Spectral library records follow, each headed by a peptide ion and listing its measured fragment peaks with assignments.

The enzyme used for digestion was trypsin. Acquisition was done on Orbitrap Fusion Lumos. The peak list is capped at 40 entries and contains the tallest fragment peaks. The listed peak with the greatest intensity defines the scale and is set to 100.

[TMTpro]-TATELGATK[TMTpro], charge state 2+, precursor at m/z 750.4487
<peaks>
(226.822, 55)
(230.169, 45)
(233.181, 15)
(305.214, 31) <cleaved tag>
(388.288, 11)
(406.262, 42) <b1>
(431.256, 21)
(434.258, 25)
(451.320, 75) <y1>
(477.299, 22) <b2>
(530.324, 11)
(552.367, 46) <y2>
(578.345, 12) <b3>
(609.389, 25)
(620.335, 11)
(623.404, 19) <y3>
(680.426, 57) <y4>
(707.390, 53) <b4>
(736.397, 24)
(741.447, 22) <parent-H2O(2+)>
(793.509, 38) <y5>
(820.472, 35) <b5>
(835.484, 17)
(877.493, 27) <b6>
(891.399, 14)
(922.550, 16) <y6>
(948.535, 25) <b7>
(970.465, 18)
(978.505, 13)
(1023.602, 17) <y7>
(1049.589, 18)
(1066.604, 14)
(1094.632, 24) <y8>
(1195.680, 14)
(1321.709, 13)
(1326.740, 13)
(1338.744, 100)
(1340.670, 37)
(1342.745, 55)
(1344.788, 94)
</peaks>
Chance of being right: 99%

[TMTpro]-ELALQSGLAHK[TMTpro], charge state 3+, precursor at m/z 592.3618
<peaks>
(136.075, 37)
(226.818, 22)
(235.143, 11)
(294.692, 36) <y2(2+)>
(305.214, 18) <cleaved tag>
(323.224, 28)
(388.286, 11)
(391.910, 13)
(392.244, 21)
(401.576, 17)
(420.249, 54)
(420.583, 89)
(434.256, 17) <b1>
(443.940, 38)
(444.274, 57)
(451.319, 100) <y1>
(453.271, 37)
(453.605, 59)
(486.628, 21)
(547.339, 24) <b2>
(579.358, 11)
(580.361, 42)
(588.378, 35) <y2>
(618.377, 74) <b3>
(629.869, 35)
(630.370, 53)
(651.398, 61)
(659.415, 21) <y3>
(665.406, 19)
(665.907, 29)
(679.403, 42)
(679.905, 64)
(728.937, 28)
(729.438, 50)
(731.461, 34) <b4>
(750.469, 13)
(807.969, 26)
(810.970, 18)
(859.519, 12) <b5>
(1003.569, 18) <b7>
</peaks>
Chance of being right: 99%